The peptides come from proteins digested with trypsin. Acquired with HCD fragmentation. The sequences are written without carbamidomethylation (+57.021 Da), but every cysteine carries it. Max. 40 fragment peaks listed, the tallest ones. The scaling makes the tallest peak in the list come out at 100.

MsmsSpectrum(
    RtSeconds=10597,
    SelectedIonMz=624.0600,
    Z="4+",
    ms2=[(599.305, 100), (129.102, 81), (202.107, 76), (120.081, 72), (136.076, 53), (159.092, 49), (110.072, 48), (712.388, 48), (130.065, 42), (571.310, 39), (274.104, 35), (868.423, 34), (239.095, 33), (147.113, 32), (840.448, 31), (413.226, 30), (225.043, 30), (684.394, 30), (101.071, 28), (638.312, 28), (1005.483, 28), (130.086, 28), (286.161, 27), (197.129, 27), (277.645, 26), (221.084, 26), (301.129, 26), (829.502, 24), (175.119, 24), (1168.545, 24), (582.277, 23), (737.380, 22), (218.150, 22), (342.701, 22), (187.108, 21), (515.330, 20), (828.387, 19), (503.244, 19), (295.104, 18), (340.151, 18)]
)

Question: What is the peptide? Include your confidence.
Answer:
  QRQWIQISDAVYHMVYEQAK (strong)

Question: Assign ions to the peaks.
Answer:
147.113  y1
218.150  y2
638.312  y5
737.380  y6
868.423  y7
1005.483  y8
503.244  y8^2+
1168.545  y9
413.226  b3
599.305  b4
712.388  b5
840.448  b6
129.102  y1-H2O
130.086  y1-NH3
582.277  b4-NH3
101.071  a1
571.310  a4
684.394  a5
274.104  int SDA
301.129  int YH
110.072  imm H
136.076  imm Y
159.092  imm W